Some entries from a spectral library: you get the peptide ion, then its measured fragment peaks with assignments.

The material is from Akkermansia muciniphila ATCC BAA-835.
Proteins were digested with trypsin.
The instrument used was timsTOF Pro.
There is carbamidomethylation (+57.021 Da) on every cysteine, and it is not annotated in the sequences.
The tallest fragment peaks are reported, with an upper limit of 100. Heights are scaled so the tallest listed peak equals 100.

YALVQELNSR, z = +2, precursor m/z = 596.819
203.141 2
207.111 3 a2+
215.139 1
228.134 3 int(VQ)
235.109 18 b2+
261.159 2
262.156 3
303.174 3
306.124 2
338.183 1
342.137 2
348.190 33 b3+
349.178 3
357.177 3 int(VQE)
360.168 1
364.689 4 y6-H2O++
366.189 2
374.196 2
376.193 10 y3+
378.152 1
404.146 1
419.262 14 a4+
421.275 2
421.671 2
423.230 3 y7++
430.698 2
432.699 2
439.707 2
447.260 7 b4+
447.715 1
455.575 2
456.221 2
457.685 2
461.225 2
464.271 2
470.258 3 int(LVQE)
479.768 10 y8++
489.276 21 y4+
489.726 3
491.745 2
495.258 3
497.261 1
498.242 2
511.746 3
515.796 2
516.270 2
520.777 2
521.286 2
524.750 3
525.064 2
526.239 1
530.217 1
532.222 2
534.260 2
536.277 1
553.770 2
558.286 3 b5-NH3+
563.204 2
564.166 2
575.271 1
575.309 2
577.302 1
588.317 2
589.250 2
591.268 2
598.629 3
598.746 2
599.428 2
600.176 1
600.300 7
618.318 41 y5+
666.358 2
674.370 1
704.336 3
729.293 2
729.353 3 y6-NH3+
730.351 3
733.296 1
736.324 2
741.379 2
746.376 100 y6+
758.355 3
794.909 2
811.412 2
824.409 4
827.415 3
845.409 2
845.444 70 y7+
849.440 1
867.489 2
940.493 2
958.504 2
958.529 25 y8+
1029.565 3 y9+
1030.553 3
1077.553 2
1150.573 15
1175.603 5
1193.480 6
1193.600 37
Estimated probability: 99%